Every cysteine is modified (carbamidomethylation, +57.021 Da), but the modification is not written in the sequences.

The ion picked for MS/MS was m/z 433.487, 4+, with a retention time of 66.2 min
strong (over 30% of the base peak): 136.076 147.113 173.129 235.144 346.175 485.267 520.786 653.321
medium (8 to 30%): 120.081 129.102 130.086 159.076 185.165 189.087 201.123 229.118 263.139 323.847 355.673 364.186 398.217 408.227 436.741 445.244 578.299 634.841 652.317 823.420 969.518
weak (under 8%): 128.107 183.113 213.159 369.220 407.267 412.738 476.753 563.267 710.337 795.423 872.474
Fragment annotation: 147.113 is y1 +K; 407.267 is y3 +FI; 408.227 is y6^2+ +HRD; 872.474 is y7 +G; 436.741 is y7^2+; 969.518 is y8 +P; 485.267 is y8^2+; 323.847 is y8^3+; 520.786 is y9^2+ +A; 578.299 is y10^2+ +D; 634.841 is y11^2+ +I; 263.139 is b2 +YV; 364.186 is b3 +T; 129.102 is y1-H2O; 130.086 is y1-NH3; 476.753 is y8-NH3^2+; 346.175 is b3-H2O; 445.244 is b4-H2O; 235.144 is a2; 173.129 is internal-VT-CO; 183.113 is internal-VT-H2O; 185.165 is internal-VI-CO; 201.123 is internal-VT; 213.159 is internal-VI; 229.118 is internal-ID; 563.267 is internal-PGHRD; 710.337 is internal-PGHRDF; 120.081 is F immonium; 136.076 is Y immonium
Matches:
1. YVTVIDAPGHRDFIK (confidence 99%)
Mods: none; Calculated mass: 1729.9152 Da; Matched intensity: 86%; Precursor neutral mass: 1729.919 Da; Cleavage: one end was not made by the enzyme

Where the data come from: Organism(s): Nematostella vectensis. The protease here was trypsin. Spectra from Q Exactive, fragmentation method HCD.